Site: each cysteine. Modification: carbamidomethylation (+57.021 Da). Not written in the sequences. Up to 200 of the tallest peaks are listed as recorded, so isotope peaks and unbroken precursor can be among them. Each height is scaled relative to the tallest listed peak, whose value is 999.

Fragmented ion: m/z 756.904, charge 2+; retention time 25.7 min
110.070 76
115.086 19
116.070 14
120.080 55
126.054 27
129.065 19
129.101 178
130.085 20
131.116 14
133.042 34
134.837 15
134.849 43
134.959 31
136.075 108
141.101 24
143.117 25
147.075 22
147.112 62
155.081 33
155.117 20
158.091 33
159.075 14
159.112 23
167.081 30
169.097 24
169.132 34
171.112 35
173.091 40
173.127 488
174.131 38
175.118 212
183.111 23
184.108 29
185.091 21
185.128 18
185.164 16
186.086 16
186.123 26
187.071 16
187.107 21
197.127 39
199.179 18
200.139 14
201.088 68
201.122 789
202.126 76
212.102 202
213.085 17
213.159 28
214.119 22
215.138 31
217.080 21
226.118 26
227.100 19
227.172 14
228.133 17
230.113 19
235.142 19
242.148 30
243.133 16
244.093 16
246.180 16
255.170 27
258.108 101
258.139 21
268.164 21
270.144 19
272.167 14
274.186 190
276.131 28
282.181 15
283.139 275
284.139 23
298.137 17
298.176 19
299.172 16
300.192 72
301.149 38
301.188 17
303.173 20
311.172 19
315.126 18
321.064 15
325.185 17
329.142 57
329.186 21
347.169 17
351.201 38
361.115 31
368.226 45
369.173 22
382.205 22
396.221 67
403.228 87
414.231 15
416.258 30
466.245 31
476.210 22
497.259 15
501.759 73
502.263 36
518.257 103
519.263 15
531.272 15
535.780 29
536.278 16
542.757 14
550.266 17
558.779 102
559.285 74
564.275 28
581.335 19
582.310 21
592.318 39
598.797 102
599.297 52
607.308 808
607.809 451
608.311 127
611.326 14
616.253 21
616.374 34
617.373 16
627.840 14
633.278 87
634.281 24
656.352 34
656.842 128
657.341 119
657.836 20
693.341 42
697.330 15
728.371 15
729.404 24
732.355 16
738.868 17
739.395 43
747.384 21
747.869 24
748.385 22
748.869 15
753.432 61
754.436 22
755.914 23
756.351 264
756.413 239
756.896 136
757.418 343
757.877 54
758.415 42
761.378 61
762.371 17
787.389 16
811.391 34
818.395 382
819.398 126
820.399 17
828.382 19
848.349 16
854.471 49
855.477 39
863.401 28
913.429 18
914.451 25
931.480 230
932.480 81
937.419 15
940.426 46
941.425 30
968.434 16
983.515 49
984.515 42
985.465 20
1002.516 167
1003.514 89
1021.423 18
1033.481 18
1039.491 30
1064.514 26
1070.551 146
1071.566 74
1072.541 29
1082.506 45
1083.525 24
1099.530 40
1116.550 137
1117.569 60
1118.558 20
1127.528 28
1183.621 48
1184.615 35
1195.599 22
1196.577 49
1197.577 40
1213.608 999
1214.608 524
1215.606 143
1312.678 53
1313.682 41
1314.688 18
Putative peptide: SIVPNALGKDDEVR
Probability: 99%
Modifications: none
Calculated mass: 1511.7944 Da
Bond coverage: 12 of 13
Neutral mass: 1511.793 Da
Cleavage: one end was not made by the enzyme
Order not fixed by the main ion series: S1-I2
Fragment annotation: int LG-CO = 143.117, y1-NH3 = 158.091, int VP-CO = 169.132, int LG = 171.112, a2 = 173.127, a2 isotope = 174.131, y1 = 175.118, b2-H2O = 183.111, int PN-CO = 184.108, int AL = 185.128, int IV-CO = 185.164, int NA = 186.086, int GK = 186.123, int VP = 197.127, b2 = 201.122, b2 isotope = 202.126, int PN = 212.102, int IV = 213.159, int ALG = 242.148, y2 = 274.186, b3-H2O = 282.181, int PNA = 283.139, int PNA isotope = 284.139, int NAL = 299.172, b3 = 300.192, int GKD = 301.149, int VPN = 311.172, int VPNA = 382.205, int PNAL = 396.221, y3 = 403.228, int LGKD = 414.231, y8++ = 466.245, y9++ = 501.759, y9++ isotope = 502.263, y4 = 518.257, y4 isotope = 519.263, y10-NH3++ = 550.266, y10++ = 558.779, y10++ isotope = 559.285, int PNALGK = 581.335, y11-NH3++ = 598.797, y11-NH3++ isotope = 599.297, y11++ = 607.308, y11++ isotope = 607.809, y11++ 2nd isotope = 608.311, y5-NH3 = 616.253, y5 = 633.278, y5 isotope = 634.281, y12++ = 656.842, y12++ isotope = 657.341, precursor-NH3++ = 748.385, precursor++ = 756.896, y6 = 761.378, y7 = 818.395, y7 isotope = 819.398, y7 2nd isotope = 820.399, y8-NH3 = 914.451, y8 = 931.480, y8 isotope = 932.480, y9 = 1002.516, y9 isotope = 1003.514, y10-NH3 = 1099.530, y10 = 1116.550, y11-H2O = 1195.599, y11-NH3 = 1196.577, y11-NH3 isotope = 1197.577, y11 = 1213.608, y11 isotope = 1214.608, y11 2nd isotope = 1215.606, y12 = 1312.678, y12 isotope = 1313.682, y12 2nd isotope = 1314.688

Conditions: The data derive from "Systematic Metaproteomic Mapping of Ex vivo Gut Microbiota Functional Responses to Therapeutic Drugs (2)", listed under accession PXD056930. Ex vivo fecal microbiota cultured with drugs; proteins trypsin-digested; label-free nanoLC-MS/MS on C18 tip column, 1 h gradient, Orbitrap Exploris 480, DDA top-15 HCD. Experimental condition: organism: human gut metagenome; material: feces (ex vivo cultured gut microbiota). The protease used was trypsin. Spectra were recorded on Orbitrap Exploris 480 using HCD fragmentation.